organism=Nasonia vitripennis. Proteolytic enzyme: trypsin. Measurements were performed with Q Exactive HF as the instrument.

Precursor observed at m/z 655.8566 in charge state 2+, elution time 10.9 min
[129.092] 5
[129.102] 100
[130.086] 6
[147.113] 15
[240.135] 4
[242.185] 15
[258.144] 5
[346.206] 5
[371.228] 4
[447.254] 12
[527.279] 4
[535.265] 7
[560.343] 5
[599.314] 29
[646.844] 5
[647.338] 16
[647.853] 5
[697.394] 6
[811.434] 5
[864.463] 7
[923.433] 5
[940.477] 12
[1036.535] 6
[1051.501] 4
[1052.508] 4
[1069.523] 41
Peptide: LKEENHLTAQK [0.99]
Modified residues: none; Molecular formula: C56H95N17O19; Monoisotopic mass: 1309.6990 Da; Error: -0.3 ppm; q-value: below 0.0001; Observed mass: 1309.699 Da; Order not shown by the fragments: none
Marked peaks:
  147.113 y1
  346.206 y3
  447.254 y4
  560.343 y5
  697.394 y6
  811.434 y7
  940.477 y8
  1069.523 y9
  535.265 y9²⁺
  599.314 y10²⁺
  242.185 b2
  371.228 b3
  864.463 b7
  1036.535 b9
  129.102 y1-H2O
  130.086 y1-NH3
  258.144 y2-NH3
  1051.501 y9-H2O
  1052.508 y9-NH3
  646.844 prec-H2O²⁺
  647.338 prec-NH3²⁺